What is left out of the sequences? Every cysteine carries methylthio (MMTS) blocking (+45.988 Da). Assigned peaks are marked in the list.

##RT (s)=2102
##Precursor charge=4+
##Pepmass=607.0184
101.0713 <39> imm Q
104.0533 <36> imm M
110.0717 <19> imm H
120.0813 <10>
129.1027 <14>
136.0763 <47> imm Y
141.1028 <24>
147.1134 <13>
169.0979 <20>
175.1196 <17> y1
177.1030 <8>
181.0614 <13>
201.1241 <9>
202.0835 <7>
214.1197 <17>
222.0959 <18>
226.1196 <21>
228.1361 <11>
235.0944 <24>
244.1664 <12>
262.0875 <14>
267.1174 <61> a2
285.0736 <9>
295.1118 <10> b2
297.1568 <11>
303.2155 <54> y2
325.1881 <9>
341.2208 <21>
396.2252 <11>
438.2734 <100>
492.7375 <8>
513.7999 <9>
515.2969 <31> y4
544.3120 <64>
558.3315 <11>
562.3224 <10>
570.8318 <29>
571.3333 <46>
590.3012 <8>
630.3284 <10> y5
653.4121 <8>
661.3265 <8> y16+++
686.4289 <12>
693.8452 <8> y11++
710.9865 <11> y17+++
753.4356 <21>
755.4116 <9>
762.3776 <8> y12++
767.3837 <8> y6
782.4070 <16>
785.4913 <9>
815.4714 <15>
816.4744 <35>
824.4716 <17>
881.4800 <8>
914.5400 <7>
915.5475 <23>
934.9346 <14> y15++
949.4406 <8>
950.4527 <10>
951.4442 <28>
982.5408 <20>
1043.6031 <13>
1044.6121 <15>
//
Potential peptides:
1. MYCIEDTHLTQNYHDPDKR - 90%
Modifications: only the fixed ones | Calculated mass: 2424.0297 Da | Share of listed intensity explained: 31% | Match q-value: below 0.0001 | Protein match: Probable 2-methylcitrate dehydratase (PDH1, Q12428) | Neutral mass: 2424.044 Da

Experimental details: Species: Saccharomyces cerevisiae. The sample: material: mitochondria; method: Orbitrap Exploris 480, DDA positive mode. Digestion: trypsin.